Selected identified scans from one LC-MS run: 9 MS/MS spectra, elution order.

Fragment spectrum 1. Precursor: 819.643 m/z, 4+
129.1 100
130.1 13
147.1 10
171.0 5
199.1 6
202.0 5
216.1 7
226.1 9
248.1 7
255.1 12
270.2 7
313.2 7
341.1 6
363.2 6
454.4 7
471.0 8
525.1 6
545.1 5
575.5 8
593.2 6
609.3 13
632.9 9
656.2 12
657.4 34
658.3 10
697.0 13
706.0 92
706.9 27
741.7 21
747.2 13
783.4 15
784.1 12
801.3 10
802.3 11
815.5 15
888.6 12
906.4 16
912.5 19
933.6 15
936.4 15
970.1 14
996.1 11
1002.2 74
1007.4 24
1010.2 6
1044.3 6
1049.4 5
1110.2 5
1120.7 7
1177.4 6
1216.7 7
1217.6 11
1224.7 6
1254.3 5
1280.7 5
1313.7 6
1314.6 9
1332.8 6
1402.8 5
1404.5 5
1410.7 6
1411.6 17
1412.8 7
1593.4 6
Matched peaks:
147.1: y1
248.1: y2
1216.7: y11
609.3: y11^2+
1313.7: y12
657.4: y12^2+
1410.7: y13
706.0: y13^2+
741.7: y14^2+
888.6: y24^3+
1002.2: y28^3+
933.6: b18^2+
129.1: y1-H2O
255.1: b3-H2O
454.4: b5-NH3
801.3: a9
815.5: prec-H2O^4+
Candidate peptides:
1. GSKPTAATDDDDFDDDKAPPPAIAPRPEHTK [fairly high]

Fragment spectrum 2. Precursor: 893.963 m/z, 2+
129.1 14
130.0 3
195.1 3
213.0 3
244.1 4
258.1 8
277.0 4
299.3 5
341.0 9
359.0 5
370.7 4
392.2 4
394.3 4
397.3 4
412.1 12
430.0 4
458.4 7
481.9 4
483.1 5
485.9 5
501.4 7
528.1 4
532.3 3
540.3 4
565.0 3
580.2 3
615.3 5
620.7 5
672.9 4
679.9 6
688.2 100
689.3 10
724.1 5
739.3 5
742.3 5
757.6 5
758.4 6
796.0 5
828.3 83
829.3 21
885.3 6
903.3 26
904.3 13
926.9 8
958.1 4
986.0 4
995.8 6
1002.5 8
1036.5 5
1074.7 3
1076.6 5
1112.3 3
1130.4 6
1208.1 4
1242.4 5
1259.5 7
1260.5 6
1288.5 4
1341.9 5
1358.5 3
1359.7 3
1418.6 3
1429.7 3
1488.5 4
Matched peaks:
1074.7: y9
1288.5: y11
299.3: b3
129.1: y1-H2O
258.1: y2-NH3
501.4: y4-NH3
Candidate peptides:
1. KAVAEDVNVTLEDQQK [fairly high]

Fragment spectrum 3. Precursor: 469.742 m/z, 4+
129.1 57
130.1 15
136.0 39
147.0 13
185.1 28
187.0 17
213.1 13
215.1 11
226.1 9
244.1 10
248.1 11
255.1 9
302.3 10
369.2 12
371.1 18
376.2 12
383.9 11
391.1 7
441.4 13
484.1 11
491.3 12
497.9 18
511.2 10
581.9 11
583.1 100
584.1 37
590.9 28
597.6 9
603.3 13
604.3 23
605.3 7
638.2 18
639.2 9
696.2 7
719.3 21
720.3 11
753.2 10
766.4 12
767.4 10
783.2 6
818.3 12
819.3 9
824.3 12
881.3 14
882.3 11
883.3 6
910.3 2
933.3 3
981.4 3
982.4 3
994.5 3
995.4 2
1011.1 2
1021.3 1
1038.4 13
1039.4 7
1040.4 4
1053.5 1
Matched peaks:
147.0: y1
248.1: y2
376.2: y3
491.3: y4
638.2: y5
766.4: y6
383.9: y6^2+
881.3: y7
994.5: y8
497.9: y8^2+
590.9: y10^2+
215.1: b2
371.1: b3
583.1: b5
696.2: b6
753.2: b7
995.4: b9
129.1: y1-H2O
581.9: y10-H2O^2+
187.0: a2
584.1: b5 isotope
639.2: y5 isotope
Candidate peptides:
1. (ac)-GDRPDLGEIDKFDKTK [high]

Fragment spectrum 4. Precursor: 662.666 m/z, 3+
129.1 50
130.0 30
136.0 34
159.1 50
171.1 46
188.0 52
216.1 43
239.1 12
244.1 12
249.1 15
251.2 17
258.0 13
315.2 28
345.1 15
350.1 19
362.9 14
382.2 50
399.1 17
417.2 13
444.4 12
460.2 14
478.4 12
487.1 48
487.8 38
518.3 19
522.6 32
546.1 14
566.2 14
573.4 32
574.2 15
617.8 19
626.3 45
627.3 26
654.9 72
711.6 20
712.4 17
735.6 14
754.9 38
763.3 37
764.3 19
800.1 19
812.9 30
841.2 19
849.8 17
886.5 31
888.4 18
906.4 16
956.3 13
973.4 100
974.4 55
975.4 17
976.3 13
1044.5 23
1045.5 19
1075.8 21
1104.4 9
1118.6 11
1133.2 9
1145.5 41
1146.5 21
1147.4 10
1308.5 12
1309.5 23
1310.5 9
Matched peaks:
399.1: y3
626.3: y6
763.3: y7
973.4: y9
487.1: y9^2+
1044.5: y10
522.6: y10^2+
1145.5: y11
573.4: y11^2+
1308.5: y12
654.9: y12^2+
711.6: y13^2+
754.9: y14^2+
812.9: y15^2+
216.1: b2
362.9: b3
841.2: b7
906.4: b17^2+
244.1: y2-H2O
478.4: y9-H2O^2+
345.1: b3-H2O
188.0: a2
136.0: imm(Y)
764.3: y7 isotope
974.4: y9 isotope
1045.5: y10 isotope
1146.5: y11 isotope
Candidate peptides:
1. NTFDSIYTAPLHGGLHSR [high]

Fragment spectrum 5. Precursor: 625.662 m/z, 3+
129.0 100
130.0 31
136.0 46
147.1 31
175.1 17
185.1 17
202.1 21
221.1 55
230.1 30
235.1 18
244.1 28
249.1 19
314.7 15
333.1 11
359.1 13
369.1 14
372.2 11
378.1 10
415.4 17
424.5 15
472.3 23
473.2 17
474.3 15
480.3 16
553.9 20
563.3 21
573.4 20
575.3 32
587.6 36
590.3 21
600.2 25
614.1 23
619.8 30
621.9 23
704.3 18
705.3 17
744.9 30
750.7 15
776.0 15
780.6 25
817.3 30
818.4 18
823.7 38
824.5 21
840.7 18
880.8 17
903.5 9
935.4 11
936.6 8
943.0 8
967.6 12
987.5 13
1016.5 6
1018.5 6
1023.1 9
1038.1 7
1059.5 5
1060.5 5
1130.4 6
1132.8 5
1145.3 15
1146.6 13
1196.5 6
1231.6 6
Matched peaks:
147.1: y1
333.1: y3
575.3: y5
704.3: y6
817.3: y7
359.1: y9^3+
573.4: y10^2+
744.9: y13^2+
823.7: y15^2+
880.8: y16^2+
587.6: y16^3+
230.1: b2
129.0: y1-H2O
202.1: a2
614.1: y11-H2O^2+ or b6-NH3
619.8: prec-H2O^3+
818.4: y7 isotope
Candidate peptides:
1. NDSADKVAEKLEELSVK [high]

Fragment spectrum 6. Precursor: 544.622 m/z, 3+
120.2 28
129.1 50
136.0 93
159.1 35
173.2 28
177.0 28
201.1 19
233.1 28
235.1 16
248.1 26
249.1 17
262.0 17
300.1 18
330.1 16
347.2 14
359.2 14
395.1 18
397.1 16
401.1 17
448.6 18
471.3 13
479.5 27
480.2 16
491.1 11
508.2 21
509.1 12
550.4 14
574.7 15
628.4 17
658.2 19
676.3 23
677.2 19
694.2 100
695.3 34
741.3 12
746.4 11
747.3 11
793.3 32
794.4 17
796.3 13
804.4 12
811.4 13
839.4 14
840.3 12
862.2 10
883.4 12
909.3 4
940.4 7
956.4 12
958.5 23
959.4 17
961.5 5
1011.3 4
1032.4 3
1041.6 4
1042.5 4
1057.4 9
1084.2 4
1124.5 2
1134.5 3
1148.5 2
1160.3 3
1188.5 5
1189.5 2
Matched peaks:
248.1: y2
395.1: y3
508.2: y4
694.2: y6
793.3: y7
397.1: y7^2+
956.4: y8
1057.4: y9
1188.5: y10
347.2: b3
676.3: b6
839.4: b7
1124.5: b10
129.1: y1-H2O
658.2: b6-H2O
136.0: imm(Y)
695.3: y6 isotope
794.4: y7 isotope
1189.5: y10 isotope
Candidate peptides:
1. AKFPMTYVGELFTK [high]

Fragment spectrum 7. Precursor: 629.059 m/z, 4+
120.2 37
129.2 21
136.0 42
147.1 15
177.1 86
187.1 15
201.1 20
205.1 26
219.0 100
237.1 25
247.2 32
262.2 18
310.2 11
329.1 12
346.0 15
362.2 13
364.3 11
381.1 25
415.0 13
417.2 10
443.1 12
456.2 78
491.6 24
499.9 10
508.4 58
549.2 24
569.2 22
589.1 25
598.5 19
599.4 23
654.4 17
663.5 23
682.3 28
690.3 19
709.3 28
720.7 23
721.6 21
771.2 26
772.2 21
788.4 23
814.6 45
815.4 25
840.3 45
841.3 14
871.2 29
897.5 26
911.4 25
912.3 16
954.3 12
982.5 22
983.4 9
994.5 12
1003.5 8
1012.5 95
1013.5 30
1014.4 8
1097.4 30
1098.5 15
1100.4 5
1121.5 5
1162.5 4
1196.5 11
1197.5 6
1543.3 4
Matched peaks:
147.1: y1
381.1: y3
709.3: y6
840.3: y7
911.4: y8
456.2: y8^2+
982.5: y9
491.6: y9^2+
1097.4: y10
549.2: y10^2+
1196.5: y11
663.5: y12^2+
720.7: y13^2+
771.2: y14^2+
814.6: y15^2+
871.2: y16^2+
1003.5: y18^2+
262.2: b3
129.2: y1-H2O
654.4: y12-H2O^2+
994.5: y18-H2O^2+
187.1: b2-H2O
954.3: b9-H2O
177.1: a2
205.1: b2 or b4^2+
120.2: imm(F)
136.0: imm(Y)
841.3: y7 isotope
912.3: y8 isotope
983.4: y9 isotope
1098.5: y10 isotope
1197.5: y11 isotope
Candidate peptides:
1. GFGFVTYLSTDEVDAAMTARPHK [high]

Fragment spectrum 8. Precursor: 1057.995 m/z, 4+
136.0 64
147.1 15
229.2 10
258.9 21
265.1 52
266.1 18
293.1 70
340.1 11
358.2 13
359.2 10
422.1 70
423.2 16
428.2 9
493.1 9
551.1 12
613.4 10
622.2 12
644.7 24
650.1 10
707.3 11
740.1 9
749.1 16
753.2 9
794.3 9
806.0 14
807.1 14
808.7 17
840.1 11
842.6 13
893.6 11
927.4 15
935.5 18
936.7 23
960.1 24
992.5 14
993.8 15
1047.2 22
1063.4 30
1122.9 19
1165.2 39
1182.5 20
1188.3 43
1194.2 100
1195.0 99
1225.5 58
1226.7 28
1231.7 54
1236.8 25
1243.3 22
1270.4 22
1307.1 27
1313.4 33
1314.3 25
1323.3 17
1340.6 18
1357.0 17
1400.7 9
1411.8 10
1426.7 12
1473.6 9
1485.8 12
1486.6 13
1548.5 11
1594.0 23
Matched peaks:
147.1: y1
1225.5: y11
613.4: y11^2+
1485.8: y13
935.5: y16^2+
1165.2: y20^2+
1473.6: y26^2+
293.1: b2
422.1: b3
1182.5: b10
1340.6: b12
265.1: a2
622.2: a5
1426.7: a13
650.1: b5 or y6
1194.2: y32^3+ or b31^3+
136.0: imm(Y)
423.2: b3 isotope
1226.7: y11 isotope
1486.6: y13 isotope
Candidate peptides:
1. YEEVEPVAQHTGNMSDIDNETQQQFLGYINKDTSSLK [fairly high]

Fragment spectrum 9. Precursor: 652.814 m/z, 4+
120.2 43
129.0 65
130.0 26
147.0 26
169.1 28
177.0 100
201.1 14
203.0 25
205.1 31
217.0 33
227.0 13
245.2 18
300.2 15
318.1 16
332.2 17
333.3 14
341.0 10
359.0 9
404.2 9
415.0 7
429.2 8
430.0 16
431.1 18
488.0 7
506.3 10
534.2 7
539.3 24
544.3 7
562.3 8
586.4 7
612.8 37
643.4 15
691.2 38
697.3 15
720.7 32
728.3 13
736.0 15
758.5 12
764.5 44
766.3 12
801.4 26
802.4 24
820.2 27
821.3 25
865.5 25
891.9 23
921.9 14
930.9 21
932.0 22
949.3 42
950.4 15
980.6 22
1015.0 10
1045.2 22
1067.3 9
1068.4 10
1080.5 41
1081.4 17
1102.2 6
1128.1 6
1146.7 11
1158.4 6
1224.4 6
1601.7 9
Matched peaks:
147.0: y1
404.2: y4
691.2: y7
820.2: y8
949.3: y9
539.3: y10^2+
1224.4: y11
612.8: y11^2+
1601.7: y14
801.4: y14^2+
865.5: y15^2+
930.9: y16^2+
980.6: y17^2+
1045.2: y18^2+
1080.5: y19^2+
720.7: y19^3+
764.5: y20^3+
205.1: b2
318.1: b3
766.3: b13^2+
129.0: y1-H2O
921.9: y16-H2O^2+
300.2: b3-H2O
431.1: b4-H2O
177.0: a2
120.2: imm(F)
950.4: y9 isotope
Candidate peptides:
1. GFIMAEVMKFDDFKEEGTEASVK [high]

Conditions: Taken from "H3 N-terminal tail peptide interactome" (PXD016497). The biological material was derived from Xenopus laevis. The sample: material: egg extract; extract: biotinylated H3.3 N-terminal tail peptide pull-down, streptavidin beads. Proteins were subjected to digestion with trypsin. Acquired on Orbitrap Fusion with HCD. Low-resolution MS/MS; allow 0.5 m/z on fragment masses.